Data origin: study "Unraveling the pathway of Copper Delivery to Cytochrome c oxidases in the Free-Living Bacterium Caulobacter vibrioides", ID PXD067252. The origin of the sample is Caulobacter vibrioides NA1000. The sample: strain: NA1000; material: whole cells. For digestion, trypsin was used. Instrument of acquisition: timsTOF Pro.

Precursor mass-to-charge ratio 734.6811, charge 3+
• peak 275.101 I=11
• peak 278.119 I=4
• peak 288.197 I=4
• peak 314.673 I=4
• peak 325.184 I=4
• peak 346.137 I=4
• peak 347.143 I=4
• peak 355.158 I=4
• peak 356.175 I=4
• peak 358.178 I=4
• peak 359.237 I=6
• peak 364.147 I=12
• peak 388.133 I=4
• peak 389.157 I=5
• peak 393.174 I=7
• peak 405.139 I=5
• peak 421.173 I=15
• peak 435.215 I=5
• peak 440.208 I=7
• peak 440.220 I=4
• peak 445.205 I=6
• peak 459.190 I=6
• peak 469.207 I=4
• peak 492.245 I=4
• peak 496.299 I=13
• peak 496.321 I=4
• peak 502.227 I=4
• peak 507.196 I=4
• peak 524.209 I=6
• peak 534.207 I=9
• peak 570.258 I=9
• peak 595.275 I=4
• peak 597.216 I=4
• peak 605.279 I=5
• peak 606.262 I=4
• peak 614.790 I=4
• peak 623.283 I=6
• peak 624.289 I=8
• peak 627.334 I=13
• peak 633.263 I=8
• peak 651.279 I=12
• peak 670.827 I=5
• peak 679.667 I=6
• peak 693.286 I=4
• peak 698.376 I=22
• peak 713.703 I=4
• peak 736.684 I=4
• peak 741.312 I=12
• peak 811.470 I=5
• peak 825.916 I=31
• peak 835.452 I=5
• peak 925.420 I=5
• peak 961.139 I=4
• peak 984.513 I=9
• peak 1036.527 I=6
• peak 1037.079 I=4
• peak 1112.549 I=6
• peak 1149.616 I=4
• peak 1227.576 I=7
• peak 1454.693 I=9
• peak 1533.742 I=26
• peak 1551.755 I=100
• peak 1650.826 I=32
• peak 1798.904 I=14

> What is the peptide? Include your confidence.
MGSEFVPNLDEGDIAMHALR [99%]

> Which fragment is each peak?
1551.755: y(14), 1650.826: y(15), 825.916: y(15)^2, 1533.742: y(14)-18, 698.376: y(6), 421.173: internal GSEF, 627.334: y(5), 496.299: y(4), 364.147: internal SEF, 651.279: b(6), 1454.693: y(13), 534.207: b(5)-18, 633.263: b(6)-18, 1227.576: y(11), 359.237: y(3), 1112.549: y(10), 623.283: a(6), 605.279: y(11)-18^2, 670.827: y(12)^2, 405.139: b(4), 811.470: y(7), 325.184: internal PNL, 346.137: internal SEF-18

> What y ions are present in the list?
y3, y4, y5, y6, y7, y10, y11, y12, y13, y14 and y15.